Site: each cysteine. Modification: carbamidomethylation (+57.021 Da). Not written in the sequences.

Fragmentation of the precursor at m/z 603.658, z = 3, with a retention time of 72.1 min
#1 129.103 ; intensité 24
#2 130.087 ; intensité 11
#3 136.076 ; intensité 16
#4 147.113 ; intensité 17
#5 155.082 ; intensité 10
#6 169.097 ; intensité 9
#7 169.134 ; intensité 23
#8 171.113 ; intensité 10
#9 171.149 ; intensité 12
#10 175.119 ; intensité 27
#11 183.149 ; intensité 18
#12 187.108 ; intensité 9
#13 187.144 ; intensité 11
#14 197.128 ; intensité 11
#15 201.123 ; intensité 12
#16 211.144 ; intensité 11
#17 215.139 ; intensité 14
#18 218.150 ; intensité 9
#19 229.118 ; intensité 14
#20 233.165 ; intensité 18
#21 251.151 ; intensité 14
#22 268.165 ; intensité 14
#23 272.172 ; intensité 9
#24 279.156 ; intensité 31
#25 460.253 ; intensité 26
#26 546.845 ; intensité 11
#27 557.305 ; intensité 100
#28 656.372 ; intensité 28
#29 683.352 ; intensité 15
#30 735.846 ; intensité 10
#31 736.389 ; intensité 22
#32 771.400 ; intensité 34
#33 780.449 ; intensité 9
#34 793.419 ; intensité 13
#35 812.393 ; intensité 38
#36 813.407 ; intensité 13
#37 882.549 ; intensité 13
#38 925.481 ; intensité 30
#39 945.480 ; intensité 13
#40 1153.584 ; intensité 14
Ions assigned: 175.119 -> y1, 460.253 -> y4, 557.305 -> y5, 279.156 -> y5²⁺, 656.372 -> y6, 771.400 -> y7, 251.151 -> b2, 683.352 -> b6, 812.393 -> b7, 925.481 -> b8, 1153.584 -> b10, 169.134 -> internal VP-CO, 197.128 -> internal VP, 201.123 -> internal VE-CO, 229.118 -> internal VE
Leading candidate: LHEFGVELIDVPPSTR, firm
Mods: none | Monoisotopic mass: 1807.9468 Da | Intensity explained: 56% | Measured neutral mass: 1807.952 Da | Order not shown by the fragments: L1-H2, E3-V6, P13-T15

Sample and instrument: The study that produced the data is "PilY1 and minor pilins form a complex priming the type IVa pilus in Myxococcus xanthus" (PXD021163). This sample is of Myxococcus xanthus DK 1622 origin. Conditions of this sample: strain: DK1622 derivative. Digested with trypsin. Instrument: Q Exactive.